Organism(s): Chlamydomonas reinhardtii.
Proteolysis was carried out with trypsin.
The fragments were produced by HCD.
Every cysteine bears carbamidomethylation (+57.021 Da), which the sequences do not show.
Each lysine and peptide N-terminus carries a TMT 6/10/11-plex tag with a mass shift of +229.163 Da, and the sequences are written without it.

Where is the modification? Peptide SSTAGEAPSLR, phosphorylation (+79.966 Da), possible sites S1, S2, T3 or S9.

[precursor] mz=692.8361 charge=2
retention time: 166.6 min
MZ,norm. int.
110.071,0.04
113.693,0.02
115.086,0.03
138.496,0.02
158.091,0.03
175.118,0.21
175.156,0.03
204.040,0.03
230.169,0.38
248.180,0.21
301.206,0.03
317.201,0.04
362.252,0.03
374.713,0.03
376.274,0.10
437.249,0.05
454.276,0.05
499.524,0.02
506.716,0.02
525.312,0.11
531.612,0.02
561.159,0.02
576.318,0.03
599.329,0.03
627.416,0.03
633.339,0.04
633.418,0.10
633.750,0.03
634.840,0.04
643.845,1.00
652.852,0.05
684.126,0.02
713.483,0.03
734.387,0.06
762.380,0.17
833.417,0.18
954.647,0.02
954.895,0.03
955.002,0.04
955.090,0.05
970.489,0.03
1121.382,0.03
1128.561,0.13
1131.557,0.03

Localization to S9 is in line with b5 at 633.339, b6 at 762.380 and b7 at 833.417; localization to T3 is not. The ion evidence from b5 at 633.339, b6 at 762.380 and b7 at 833.417 matches a modified S9 and not a modification on S2. A modification at S9 accounts for b5 at 633.339, b6 at 762.380 and b7 at 833.417, whereas one at S1 does not. Site assignment: S9 (SSTAGEAPS[+79.9663]LR).

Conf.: secure, 99%
Ions assigned: y1-NH3 158.091, y1 175.118, cleaved tag 230.169, b1 317.201, y4-H3PO4 454.276, y5-H3PO4 525.312, b4 576.318, b5 633.339, precursor-H3PO4++ 643.845, a6 734.387, b6 762.380, b7 833.417, y10-H3PO4 970.489